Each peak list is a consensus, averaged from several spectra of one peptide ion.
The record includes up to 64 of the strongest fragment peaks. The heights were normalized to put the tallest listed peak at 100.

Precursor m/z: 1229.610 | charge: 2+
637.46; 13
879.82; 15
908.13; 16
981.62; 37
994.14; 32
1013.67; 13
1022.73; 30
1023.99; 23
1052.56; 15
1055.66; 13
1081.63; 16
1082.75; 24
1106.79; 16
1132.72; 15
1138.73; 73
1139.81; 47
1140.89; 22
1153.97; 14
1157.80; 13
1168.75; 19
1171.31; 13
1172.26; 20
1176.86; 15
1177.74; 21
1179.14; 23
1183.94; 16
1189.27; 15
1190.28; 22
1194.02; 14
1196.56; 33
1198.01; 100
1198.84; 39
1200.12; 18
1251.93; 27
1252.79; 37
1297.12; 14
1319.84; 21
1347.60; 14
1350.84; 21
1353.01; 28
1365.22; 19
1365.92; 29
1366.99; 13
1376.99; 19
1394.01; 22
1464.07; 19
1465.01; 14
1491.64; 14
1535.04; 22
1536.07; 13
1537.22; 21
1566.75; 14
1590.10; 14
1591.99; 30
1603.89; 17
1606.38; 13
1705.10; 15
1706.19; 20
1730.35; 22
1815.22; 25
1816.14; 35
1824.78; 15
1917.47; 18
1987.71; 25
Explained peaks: 637.46 y5 or b5-NH3 | 981.62 y9 | 1082.75 y10 | 1252.79 y12 | 1319.84 b12 | 1365.92 y13 | 1366.99 y13 iso1 | 1376.99 b13 | 1535.04 b15 | 1706.19 y17
Interpretation: YYN(+0.98)PDVVAAVILGTGTN(+0.98)AAYVER, confident
Mods: deamidation on N3 and deamidation on N17
Elemental formula: C111H168N26O37
Theoretical neutral mass: 2457.2064 Da
Share of listed intensity explained: 16%
Backbone bonds with an ion: 7 of 22
Organism: Arabidopsis thaliana

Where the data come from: Taxonomy: Arabidopsis thaliana. Fragmentation by CID. MS2 resolution: low (0.5 m/z tolerance).